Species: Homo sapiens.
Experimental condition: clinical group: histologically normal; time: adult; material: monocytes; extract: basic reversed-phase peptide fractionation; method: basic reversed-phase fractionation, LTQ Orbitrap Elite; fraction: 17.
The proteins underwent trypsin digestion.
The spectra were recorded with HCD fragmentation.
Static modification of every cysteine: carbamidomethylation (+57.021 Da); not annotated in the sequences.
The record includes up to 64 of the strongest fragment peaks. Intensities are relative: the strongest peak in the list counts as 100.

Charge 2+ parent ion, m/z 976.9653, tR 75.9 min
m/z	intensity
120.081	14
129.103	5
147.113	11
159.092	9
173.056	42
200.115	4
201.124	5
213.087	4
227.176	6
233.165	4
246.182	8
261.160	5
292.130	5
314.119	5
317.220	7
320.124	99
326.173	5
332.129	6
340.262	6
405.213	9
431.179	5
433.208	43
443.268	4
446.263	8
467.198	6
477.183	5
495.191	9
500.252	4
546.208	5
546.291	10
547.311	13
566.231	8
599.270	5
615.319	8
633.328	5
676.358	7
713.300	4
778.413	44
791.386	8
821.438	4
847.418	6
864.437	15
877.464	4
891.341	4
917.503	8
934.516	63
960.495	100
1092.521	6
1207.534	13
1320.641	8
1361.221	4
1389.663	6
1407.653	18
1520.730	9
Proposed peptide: (+43.01)-EFLLSLDDSVDETEAVK - 90%
Modifications: carbamylation on the N-terminus | Molecular formula: C84H133N19O34 | Monoisotopic mass: 1951.9262 Da | Explained intensity: 53% | Bond coverage: 14 of 16 | Source protein: Serrate RNA effector molecule homolog (SRRT, Q9BXP5) | Location: 154-170 | Species: Homo sapiens | Precursor neutral mass: 1951.916 Da | Order not fixed by the main ion series: D8-V10
Peak assignments:
147.113 y1
246.182 y2
317.220 y3
446.263 y4
547.311 y5
676.358 y6
791.386 y7
1092.521 y10
1207.534 y11
1320.641 y12
1407.653 y13
1520.730 y14
173.056 b1
320.124 b2
433.208 b3
546.291 b4
633.328 b5
129.103 y1-H2O
1389.663 y13-H2O
615.319 b5-H2O
292.130 a2
405.213 a3
201.124 int LS
227.176 int LL
233.165 int FL-CO
261.160 int FL
431.179 int SLDD
120.081 imm. F